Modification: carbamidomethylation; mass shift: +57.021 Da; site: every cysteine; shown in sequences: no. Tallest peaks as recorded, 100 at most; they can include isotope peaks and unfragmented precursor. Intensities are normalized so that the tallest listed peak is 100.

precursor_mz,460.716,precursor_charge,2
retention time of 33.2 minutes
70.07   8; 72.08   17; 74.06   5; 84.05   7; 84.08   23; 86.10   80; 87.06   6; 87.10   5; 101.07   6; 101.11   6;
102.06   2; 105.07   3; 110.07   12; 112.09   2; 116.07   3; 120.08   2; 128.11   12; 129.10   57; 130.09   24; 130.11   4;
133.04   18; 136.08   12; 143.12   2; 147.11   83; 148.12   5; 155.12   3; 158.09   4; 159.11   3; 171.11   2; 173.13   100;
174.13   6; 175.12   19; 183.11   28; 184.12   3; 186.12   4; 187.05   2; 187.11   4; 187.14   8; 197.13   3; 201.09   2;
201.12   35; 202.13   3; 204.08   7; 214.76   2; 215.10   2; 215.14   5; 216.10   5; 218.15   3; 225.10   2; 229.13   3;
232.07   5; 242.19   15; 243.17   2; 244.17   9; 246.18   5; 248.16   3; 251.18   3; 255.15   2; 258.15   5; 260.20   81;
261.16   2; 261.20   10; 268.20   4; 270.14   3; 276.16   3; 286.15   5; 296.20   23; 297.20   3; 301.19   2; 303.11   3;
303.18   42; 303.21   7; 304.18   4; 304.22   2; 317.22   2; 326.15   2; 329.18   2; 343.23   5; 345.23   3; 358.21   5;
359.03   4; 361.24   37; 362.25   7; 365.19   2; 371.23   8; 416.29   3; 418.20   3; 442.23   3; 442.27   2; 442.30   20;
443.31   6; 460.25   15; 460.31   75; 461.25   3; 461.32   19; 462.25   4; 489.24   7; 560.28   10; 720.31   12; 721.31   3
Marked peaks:
175.12: y1
303.18: y2
418.20: y3
489.24: y4
560.28: y5
720.31: y6
201.12: b2
158.09: y1-NH3
286.15: y2-NH3
183.11: b2-H2O
173.13: a2
303.11: int(CAA)
84.05: immonium Q-NH3
86.10: immonium L/I
101.07: immonium Q
112.09: immonium R-NH3
133.04: immonium C(cam)
87.10: immonium L/I isotope
174.13: a2 isotope
184.12: b2-H2O isotope
202.13: b2 isotope
304.18: y2 isotope
721.31: y6 isotope
Best candidate: SICAADQR (very high, 99%)
Modifications: only the fixed ones
Elemental formula: C35H61N13O14S
Calculated monoisotopic mass: 919.4182 Da
Share of listed intensity explained: 35%
Cleavages seen: 6 of 7
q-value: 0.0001
Observed mass: 919.417 Da
Order not shown by the fragments: S1-I2

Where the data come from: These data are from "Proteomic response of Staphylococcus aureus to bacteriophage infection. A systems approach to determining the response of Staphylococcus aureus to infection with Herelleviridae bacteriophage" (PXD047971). The sample is from Staphylococcus aureus. Recorded for this sample: strain: SA191REV (sequence type 239); material: cells; medium: LB. The protease here was trypsin. The measurements were made on Q Exactive HF.